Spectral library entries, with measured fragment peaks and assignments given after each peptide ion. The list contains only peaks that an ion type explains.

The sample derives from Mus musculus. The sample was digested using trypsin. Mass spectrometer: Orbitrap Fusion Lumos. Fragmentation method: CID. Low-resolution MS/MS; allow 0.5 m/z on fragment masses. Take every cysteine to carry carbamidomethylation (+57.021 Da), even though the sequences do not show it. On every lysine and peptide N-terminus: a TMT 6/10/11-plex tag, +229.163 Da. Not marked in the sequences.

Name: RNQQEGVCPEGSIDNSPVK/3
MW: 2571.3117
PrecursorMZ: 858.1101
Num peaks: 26
376.33 19 y1
443.48 15 b5^2+
471.96 14 b6^2+
572.41 51 y3
601.57 27 b8^2+
659.47 22 y4
686.54 29 y11^2+
714.60 36 b10^2+
756.38 13 b4
766.59 12 y12^2+
773.53 78 y5
774.50 49 y5 13C
786.64 35 b12^2+
885.50 20 b5
886.52 12 b5 13C
888.57 23 y6
889.54 16 y6 13C
900.69 100 b14^2+
942.52 28 b6
957.81 29 b15^2+
992.21 10 b16-H2O^2+
1001.30 45 b16^2+ or y7
1041.66 22 b7
1145.66 16 y9
1146.62 14 y9 13C
1201.64 16 b8
Est. probability: 0.99

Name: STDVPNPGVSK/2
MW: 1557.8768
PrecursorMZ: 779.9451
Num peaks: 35
317.24 2 b1
376.27 5 y1
418.31 3 b2
463.32 15 y2
464.28 2 y2 13C
515.21 2 b3-H2O
533.33 100 b3
534.33 7 b3 13C
562.37 3 y3
604.41 3 a4
619.42 3 y4
632.36 47 b4
633.29 5 b4 13C
698.48 3 y5-H2O
716.53 42 y5
717.55 5 y5 13C
729.53 3 b5
771.11 11 precursor-H2O^2+
813.50 2 y6-NH3
815.51 3 a6
830.51 5 y6
843.48 19 b6
844.49 4 b6 13C
909.55 2 y7-H2O
927.55 82 y7
928.57 12 y7 13C
997.54 3 b8
1026.63 53 y8
1027.66 9 y8 13C
1096.56 9 b9
1097.58 2 b9 13C
1123.60 2 y9-H2O
1141.64 5 y9
1183.62 3 b10
1242.72 4 y10
Est. probability: 0.99

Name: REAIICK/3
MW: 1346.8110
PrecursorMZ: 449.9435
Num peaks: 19
258.18 14 b2^2+
268.72 13 y2^2+
293.74 18 b3^2+
350.09 25 b4^2+
376.27 41 y1
377.28 7 y1 13C
406.82 31 b5^2+
443.98 36 precursor-H2O^3+
536.34 100 y2
537.35 19 y2 13C
569.31 30 b3-NH3
570.35 7 b3-NH3 13C
649.37 38 y3
650.43 8 y3 13C
699.47 16 b4
700.33 4 b4 13C
762.44 4 y4
812.59 6 b5
833.50 4 y5
Est. probability: 0.99